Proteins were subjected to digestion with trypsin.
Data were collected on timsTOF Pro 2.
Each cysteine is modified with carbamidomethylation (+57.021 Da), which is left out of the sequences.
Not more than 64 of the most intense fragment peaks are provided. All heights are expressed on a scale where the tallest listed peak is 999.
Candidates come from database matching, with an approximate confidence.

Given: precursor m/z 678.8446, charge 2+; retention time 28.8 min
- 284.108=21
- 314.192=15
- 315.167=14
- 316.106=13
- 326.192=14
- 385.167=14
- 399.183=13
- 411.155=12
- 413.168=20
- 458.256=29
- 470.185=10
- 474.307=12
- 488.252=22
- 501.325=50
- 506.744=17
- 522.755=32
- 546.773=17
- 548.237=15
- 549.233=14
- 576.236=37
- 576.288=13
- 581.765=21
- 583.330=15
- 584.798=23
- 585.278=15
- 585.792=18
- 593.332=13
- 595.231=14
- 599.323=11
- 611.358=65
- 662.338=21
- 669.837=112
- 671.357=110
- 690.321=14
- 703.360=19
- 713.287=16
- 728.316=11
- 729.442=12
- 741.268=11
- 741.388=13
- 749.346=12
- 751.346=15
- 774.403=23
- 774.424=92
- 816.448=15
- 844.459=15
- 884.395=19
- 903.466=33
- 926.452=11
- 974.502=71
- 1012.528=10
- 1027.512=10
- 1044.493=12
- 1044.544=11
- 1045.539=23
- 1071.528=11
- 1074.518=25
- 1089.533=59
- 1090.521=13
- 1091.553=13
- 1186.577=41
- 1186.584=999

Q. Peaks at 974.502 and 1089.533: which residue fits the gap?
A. The gap amounts to 115.031; the matching residue is aspartate (D) at residue mass 115.027.

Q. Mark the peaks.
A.
474.307 y4
611.358 y5 +H
774.424 y6 +Y
903.466 y7 +E
974.502 y8 +A
1089.533 y9 +D
1186.584 y10 +P
1071.528 y9-H2O
585.278 y10-NH3(2+)
669.837 p-H2O(2+)
413.168 int PDAE
713.287 int PDAEYH

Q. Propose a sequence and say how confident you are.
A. GIPDAEYHSIVR, very strong, 99%

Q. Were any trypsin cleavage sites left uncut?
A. Count: 0.

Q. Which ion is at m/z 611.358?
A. The ion y5 gives the peak at m/z 611.358; it corresponds to the last 5 residues (HSIVR), charge 1+.

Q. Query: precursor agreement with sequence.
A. A theoretical m/z of 678.8490 puts the error at -6.4 ppm.

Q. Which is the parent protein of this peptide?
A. Proliferating cellular nuclear antigen 1 (PCNA, Q9M7Q7), residues 127 to 138; number of other genes with the same peptide: 1.